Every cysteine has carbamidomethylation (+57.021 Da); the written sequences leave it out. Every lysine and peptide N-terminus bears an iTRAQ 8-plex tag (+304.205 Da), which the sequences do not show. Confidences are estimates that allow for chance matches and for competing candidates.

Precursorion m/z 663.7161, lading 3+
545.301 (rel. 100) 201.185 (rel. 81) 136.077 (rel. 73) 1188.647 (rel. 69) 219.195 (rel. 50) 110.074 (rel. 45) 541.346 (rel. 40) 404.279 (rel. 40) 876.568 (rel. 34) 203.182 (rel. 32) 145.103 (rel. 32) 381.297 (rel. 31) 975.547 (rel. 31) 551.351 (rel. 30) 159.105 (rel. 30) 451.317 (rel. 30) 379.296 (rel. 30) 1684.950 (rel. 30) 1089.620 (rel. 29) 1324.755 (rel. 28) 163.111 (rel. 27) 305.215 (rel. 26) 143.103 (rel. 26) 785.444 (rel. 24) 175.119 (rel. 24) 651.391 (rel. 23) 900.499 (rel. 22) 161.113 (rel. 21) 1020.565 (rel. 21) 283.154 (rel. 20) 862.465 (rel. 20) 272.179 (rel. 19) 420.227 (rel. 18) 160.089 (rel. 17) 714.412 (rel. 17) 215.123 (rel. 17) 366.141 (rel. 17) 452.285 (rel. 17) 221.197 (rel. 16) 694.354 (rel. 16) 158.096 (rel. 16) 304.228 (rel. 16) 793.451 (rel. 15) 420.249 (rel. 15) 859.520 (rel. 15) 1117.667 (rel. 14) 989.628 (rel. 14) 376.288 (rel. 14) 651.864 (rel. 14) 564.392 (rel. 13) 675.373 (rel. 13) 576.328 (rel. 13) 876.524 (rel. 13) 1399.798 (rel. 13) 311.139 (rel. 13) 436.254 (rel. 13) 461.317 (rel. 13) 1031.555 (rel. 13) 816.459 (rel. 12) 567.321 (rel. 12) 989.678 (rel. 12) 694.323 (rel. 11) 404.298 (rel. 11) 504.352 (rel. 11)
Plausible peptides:
- VFYASQLTAKPR	firm, 99%
Formula: C78[13C]14H149N23[15N]2O23
Calculated monoisotopic mass: 1988.1669 Da
Matched intensity: 20%
Bonds covered: 8 of 11
Measured neutral mass: 1988.126 Da
Order not shown by the fragments: S5-Q6, T8-K10
Ion assignments: {"175.119": "y1", "876.568": "y5", "989.628": "y6", "793.451": "y11^2", "404.279": "b1", "551.351": "b2", "714.412": "b3", "785.444": "b4", "859.520": "b10^2", "158.096": "y1-NH3", "376.288": "a1", "136.077": "Imm-Y"}

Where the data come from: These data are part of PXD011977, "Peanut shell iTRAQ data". The sample comes from Arachis hypogaea. Conditions of this sample: run type: fraction series; material: shell; extract: high-pH reversed-phase peptide fraction; itraq channels: mixed treatment conditions. Digestion: trypsin. The peptides were measured on TripleTOF 5600.